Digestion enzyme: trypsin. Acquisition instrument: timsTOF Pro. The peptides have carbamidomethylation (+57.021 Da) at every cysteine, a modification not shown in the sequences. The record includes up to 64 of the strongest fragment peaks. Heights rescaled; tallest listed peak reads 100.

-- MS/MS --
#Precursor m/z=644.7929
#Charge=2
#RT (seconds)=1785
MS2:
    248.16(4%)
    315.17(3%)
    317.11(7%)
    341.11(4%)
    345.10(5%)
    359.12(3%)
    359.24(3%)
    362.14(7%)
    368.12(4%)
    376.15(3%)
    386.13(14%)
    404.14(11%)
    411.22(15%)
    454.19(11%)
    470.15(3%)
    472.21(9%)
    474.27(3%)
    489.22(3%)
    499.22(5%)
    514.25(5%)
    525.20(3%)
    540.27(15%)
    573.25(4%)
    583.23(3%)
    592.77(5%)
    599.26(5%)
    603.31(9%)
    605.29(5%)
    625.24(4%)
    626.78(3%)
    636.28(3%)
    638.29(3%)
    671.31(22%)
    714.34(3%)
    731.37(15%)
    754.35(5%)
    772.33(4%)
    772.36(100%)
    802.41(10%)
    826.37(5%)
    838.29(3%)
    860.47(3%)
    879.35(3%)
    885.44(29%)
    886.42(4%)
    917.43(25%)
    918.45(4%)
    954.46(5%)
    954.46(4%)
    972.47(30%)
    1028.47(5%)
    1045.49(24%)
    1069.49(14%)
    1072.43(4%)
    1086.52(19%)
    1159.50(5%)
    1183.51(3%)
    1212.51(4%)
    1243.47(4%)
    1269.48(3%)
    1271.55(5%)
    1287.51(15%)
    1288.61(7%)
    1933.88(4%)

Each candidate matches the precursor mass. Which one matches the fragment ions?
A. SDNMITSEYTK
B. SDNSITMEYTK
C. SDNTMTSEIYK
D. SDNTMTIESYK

Option B, SDNSITMEYTK.

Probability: 99%
Ions assigned:
772.36	y6
972.47	y8
885.44	y7
671.31	y5
1086.52	y9
540.27	y4
411.22	y3
1069.49	y9-NH3
386.13	b4-H2O
404.14	b4
317.11	b3
362.14	internal-TME
499.22	b5-H2O
754.35	y6-H2O
248.16	y2
954.46	y8-H2O
315.17	internal-NSI
525.20	internal-TMEY
376.15	a4
636.28	parent-NH3^2